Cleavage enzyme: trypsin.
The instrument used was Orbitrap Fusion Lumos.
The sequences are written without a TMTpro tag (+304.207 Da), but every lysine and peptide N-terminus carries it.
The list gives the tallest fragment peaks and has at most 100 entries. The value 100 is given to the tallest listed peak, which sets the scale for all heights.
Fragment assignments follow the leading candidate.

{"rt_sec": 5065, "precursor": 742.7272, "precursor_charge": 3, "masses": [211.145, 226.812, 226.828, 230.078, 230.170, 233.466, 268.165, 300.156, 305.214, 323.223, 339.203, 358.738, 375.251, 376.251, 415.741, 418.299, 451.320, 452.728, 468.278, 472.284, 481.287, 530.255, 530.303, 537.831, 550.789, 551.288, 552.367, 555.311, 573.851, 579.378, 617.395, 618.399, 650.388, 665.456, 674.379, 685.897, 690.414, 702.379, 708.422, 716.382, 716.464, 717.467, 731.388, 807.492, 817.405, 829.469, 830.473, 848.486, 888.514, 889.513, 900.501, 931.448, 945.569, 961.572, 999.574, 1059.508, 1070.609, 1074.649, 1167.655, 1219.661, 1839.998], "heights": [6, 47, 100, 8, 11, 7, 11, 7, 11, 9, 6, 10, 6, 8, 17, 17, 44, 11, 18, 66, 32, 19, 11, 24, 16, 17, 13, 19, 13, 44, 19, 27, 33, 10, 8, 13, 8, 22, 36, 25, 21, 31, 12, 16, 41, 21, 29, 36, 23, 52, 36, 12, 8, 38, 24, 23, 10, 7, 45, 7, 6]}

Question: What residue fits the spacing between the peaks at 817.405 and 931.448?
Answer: gap=114.043; residue=asparagine (N); residue mass=114.043

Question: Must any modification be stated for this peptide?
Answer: No, none to report.

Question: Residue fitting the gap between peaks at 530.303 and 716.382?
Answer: The step is 186.079; tryptophan (W) has residue mass 186.079 and matches it.

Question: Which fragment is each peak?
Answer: 268.165: internal PAV; 305.214: tag ion; 339.203: internal PAVA; 468.278: b1; 530.303: y4; 555.311: b2; 674.379: a3; 702.379: b3; 716.382: y5; 817.405: b4; 829.469: y6; 900.501: y7; 931.448: b5; 999.574: y8; 1059.508: b6; 1070.609: y9; 1167.655: y10

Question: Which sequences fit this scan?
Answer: YSFDNQPAVALWNLQR
Est. probability: 99%

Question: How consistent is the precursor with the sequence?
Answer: m/z (calc) = 742.7257; error = +2.0 ppm.

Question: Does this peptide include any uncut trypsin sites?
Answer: No, none.

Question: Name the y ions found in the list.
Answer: y4, y5, y6, y7, y8, y9 and y10.